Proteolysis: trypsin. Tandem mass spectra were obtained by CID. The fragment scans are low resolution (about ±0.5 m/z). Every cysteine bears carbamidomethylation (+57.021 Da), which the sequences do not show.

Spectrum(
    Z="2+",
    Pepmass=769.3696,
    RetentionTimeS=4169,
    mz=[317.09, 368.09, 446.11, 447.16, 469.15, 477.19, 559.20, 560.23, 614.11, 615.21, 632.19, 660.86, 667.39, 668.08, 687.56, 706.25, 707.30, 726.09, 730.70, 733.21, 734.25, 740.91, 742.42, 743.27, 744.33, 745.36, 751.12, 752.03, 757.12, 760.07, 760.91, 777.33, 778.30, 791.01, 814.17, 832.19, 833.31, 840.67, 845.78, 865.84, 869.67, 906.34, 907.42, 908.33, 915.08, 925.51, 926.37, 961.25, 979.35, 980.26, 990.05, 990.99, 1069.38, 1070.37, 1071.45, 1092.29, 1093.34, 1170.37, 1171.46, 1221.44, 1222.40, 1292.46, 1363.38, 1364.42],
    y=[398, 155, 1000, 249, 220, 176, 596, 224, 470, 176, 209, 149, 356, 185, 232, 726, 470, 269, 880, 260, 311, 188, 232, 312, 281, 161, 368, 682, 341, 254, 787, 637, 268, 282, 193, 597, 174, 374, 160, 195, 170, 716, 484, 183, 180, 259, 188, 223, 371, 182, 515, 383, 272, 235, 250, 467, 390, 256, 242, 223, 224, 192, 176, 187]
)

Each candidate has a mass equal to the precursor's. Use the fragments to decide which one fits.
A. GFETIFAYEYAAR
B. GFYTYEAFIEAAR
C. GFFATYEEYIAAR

(B)
Totals of matched b and y ions: 7 for A, 20 for B and 7 for C.

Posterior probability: 0.99
Interpreted peaks: 317.09: y3 | 368.09: b3 | 446.11: y4 | 447.16: y4 isotope | 469.15: b4 | 559.20: y5 | 560.23: y5 isotope | 614.11: b5-H2O | 615.21: b5-H2O isotope | 632.19: b5 | 667.39: y11++ | 706.25: y6 | 733.21: a6 | 740.91: y12++ | 760.07: parent-H2O++ | 777.33: y7 | 778.30: y7 isotope | 814.17: b7-H2O | 832.19: b7 | 833.31: b7 isotope | 906.34: y8 | 907.42: y8 isotope | 961.25: b8-H2O | 979.35: b8 | 980.26: b8 isotope | 1069.38: y9 | 1092.29: b9 | 1093.34: b9 isotope | 1170.37: y10 | 1221.44: b10 | 1292.46: b11 | 1363.38: b12 | 1364.42: b12 isotope